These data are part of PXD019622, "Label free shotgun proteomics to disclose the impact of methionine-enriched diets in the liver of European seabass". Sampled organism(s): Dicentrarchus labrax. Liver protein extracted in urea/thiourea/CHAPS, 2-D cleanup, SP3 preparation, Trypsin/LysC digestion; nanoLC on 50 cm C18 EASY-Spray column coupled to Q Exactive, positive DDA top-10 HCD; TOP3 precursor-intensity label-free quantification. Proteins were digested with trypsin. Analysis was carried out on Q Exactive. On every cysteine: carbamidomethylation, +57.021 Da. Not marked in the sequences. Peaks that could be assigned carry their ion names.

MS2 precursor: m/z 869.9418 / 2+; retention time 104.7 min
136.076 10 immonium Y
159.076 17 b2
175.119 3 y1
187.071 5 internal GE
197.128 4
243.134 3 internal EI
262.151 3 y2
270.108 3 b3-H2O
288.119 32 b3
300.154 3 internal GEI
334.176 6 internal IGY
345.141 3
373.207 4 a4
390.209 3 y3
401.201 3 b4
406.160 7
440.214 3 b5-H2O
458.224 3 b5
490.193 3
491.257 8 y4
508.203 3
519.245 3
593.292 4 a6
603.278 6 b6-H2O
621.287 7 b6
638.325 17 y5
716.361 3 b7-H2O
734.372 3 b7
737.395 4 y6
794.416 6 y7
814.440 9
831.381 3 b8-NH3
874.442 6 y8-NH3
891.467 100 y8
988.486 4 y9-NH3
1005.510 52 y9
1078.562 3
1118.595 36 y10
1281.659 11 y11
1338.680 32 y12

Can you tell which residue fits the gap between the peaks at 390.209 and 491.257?
They sit 101.048 apart, and that matches threonine (T) (residue mass 101.048).

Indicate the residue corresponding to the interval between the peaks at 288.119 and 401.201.
The observed gap, 113.082, agrees with the residue mass of leucine or isoleucine (L/I), 113.084.

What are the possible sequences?
TGEIGYLNPGVFTQSR
Confidence: near certain